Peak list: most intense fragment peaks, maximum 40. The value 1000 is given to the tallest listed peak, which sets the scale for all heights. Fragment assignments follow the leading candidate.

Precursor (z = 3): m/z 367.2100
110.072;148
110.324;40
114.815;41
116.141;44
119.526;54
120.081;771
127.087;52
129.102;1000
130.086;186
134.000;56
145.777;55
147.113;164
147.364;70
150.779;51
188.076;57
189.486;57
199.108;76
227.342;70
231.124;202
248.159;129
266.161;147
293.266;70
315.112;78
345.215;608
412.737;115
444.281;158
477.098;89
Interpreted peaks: y1 147.11, y2 248.16, y3 345.22, y4 444.28, y7^2 412.74, y1-H2O 129.10, y1-NH3 130.09, internal PT 199.11, internal KH 266.16, H immonium 110.07, F immonium 120.08
Match: FKHKDVPTK
Estimated probability: 90%
Other contenders: none in contention
Molecular formula: C51H82N14O13
Precursor mass error: -9.4 ppm
Bonds covered: 5 of 8
From protein: Phytanoyl-CoA hydroxylase-interacting protein-like (PHYHIPL, Q96FC7)
Taxon: Homo sapiens
Order taken from the database: F1-K2, H3-D5

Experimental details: The sample originates from Homo sapiens. Digestion protease: trypsin. Dissociation method: HCD.